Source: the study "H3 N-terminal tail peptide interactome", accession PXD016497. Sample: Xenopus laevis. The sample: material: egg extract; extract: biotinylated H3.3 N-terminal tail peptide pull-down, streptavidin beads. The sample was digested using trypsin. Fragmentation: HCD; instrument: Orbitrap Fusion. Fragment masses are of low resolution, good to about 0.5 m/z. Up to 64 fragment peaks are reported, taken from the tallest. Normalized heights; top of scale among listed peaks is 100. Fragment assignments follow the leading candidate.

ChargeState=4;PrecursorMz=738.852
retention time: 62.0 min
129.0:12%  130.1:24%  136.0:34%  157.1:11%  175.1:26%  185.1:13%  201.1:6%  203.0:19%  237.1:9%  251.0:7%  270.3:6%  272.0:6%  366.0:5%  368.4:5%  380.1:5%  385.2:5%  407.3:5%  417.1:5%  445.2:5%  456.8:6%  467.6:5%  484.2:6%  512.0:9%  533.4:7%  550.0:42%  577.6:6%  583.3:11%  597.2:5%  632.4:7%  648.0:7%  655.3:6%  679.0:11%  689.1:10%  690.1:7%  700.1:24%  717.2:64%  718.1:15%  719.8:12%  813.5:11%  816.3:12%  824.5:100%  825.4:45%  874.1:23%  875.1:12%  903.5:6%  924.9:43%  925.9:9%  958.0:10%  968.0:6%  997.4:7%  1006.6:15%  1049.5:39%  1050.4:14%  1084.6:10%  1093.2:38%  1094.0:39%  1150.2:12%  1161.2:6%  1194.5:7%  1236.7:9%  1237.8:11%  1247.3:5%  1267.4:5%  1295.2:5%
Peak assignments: 175.1 is y1 +R, 368.4 is y5++, 533.4 is y8++ +NTD, 719.8 is y11++ +EKD, 824.5 is y13++ +PL, 550.0 is y13+++, 874.1 is y14++ +V, 583.3 is y14+++, 924.9 is y15++ +T, 1049.5 is y17++ +SY, 700.1 is y17+++, 1093.2 is y18++ +S, 1236.7 is y21++ +SSL, 203.0 is b2 +TT, 655.3 is b6, 157.1 is y1-H2O, 185.1 is b2-H2O, 136.0 is Imm-Y
Likeliest peptide: TTYDSSLSSYTVPLEKDNTDEFRQR 0.99
Explained intensity: 48%; Species: Xenopus laevis; Observed mass: 2951.379 Da; Order taken from the database: Y3-D4, S9-Y10, P13-L14, E15-D17, N18-D20, E21-Q24